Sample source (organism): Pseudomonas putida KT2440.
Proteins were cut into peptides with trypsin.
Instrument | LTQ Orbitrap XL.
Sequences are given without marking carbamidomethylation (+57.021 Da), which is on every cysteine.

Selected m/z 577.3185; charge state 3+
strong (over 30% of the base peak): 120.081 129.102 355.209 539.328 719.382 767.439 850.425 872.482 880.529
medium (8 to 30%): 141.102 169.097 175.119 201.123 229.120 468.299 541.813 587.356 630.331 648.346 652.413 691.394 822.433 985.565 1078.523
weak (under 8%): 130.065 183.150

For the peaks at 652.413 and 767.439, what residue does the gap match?
Delta = 115.026; match: aspartate (D) (residue mass 115.027).

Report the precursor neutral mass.
Using (m/z − 1.00728) × 3, the mass is 1728.934 Da.

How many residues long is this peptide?
Length: 16 residues.

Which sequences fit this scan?
GRYAVTAMLDLALHAK (prob. 99%)

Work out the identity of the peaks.
719.382 [b7], 850.425 [b8], 767.439 [y7], 129.102 [y1-H2O], 880.529 [y8], 355.209 [y3], 539.328 [y5], 652.413 [y6], 541.813 [y10 2+], 201.123 [y2-NH3], 648.346 [b6], 468.299 [y4], 822.433 [a8], 630.331 [b6-H2O], 229.120 [int. LD], 1078.523 [b10]